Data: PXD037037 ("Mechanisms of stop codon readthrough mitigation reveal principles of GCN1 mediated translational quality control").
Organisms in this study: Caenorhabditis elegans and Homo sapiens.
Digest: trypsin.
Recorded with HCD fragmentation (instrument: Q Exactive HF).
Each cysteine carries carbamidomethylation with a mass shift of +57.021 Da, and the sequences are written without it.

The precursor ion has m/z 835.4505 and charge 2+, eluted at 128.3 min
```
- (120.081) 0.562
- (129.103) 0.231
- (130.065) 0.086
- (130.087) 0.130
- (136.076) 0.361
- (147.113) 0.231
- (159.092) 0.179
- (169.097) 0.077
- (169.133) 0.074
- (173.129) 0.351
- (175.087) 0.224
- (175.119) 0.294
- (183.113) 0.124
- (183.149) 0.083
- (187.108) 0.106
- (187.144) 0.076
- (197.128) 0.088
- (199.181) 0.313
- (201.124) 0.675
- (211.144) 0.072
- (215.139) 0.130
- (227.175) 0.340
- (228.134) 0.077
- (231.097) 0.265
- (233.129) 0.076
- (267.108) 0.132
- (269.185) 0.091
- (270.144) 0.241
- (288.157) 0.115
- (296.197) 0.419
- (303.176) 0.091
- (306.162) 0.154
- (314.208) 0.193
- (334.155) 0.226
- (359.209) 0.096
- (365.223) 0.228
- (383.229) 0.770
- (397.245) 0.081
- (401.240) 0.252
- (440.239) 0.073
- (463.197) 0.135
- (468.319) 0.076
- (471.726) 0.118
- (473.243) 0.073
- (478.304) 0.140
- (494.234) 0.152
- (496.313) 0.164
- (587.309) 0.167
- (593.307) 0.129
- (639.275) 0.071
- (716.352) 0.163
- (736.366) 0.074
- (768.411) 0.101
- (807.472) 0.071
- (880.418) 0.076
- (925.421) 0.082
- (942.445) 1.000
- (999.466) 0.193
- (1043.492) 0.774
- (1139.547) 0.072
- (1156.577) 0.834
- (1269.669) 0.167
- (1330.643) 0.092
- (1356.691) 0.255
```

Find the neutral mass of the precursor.
1668.886 Da. Working: subtract the proton mass 1.00728 from the m/z, then multiply by 2.

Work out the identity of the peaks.
y1 +R 175.119
y2 +Q 303.176
y3 +H 440.239
y4 +F 587.309
y5 +E 716.352
y7 +PE 942.445
y7^2+ 471.726
y8 +T 1043.492
y9 +I 1156.577
y10 +I 1269.669
y11 +S 1356.691
b2 +LS 201.124
b3 +I 314.208
b4 +S 401.240
y7-NH3 925.421
y9-NH3 1139.547
b2-H2O 183.113
b3-H2O 296.197
b4-H2O 383.229
b5-H2O 496.313
a2 173.129
int(IT-CO) 187.144
int(IT-H2O) 197.128
int(II-CO) 199.181
int(IT) 215.139
int(II) 227.175
int(SIS-H2O) 270.144
int(SIS) 288.157
imm(F) 120.081

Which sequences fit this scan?
LSISIITPEEFHQR - 99%